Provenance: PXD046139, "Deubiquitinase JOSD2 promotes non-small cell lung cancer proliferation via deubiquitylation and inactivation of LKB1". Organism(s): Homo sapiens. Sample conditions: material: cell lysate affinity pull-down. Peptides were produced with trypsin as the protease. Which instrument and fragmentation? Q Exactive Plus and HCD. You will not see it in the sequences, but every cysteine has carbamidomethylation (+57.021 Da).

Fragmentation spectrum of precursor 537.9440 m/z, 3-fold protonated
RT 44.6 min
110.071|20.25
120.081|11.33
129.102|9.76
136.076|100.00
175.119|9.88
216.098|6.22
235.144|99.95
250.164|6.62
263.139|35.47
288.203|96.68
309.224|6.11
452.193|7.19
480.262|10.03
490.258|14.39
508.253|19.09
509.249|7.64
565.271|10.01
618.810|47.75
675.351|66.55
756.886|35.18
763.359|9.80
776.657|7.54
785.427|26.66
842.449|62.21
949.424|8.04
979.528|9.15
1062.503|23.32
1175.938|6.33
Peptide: VYLGEAHGPWVDLR
Conf.: 0.90
Runners-up: none found
Molecular formula: C75H110N20O20; Monoisotopic mass: 1610.8205 Da; Precursor error: -6.4 ppm; Bond coverage: 8 of 13; Protein: Zinc finger protein 653 (ZNF653, Q96CK0); Position in protein: 60-73; Taxon: Homo sapiens; Neutral mass: 1610.810 Da; Residues whose order the peaks leave open: G4-A6, P9-D12
Peak labels:
* 136.08 = imm(Y)
* 235.14 = a2
* 288.20 = y2
* 675.35 = y12²⁺
* 842.45 = y7
* 618.81 = y11²⁺
* 263.14 = b2
* 756.89 = y13²⁺
* 785.43 = y6
* 110.07 = imm(H)
* 490.26 = y8²⁺
* 175.12 = y1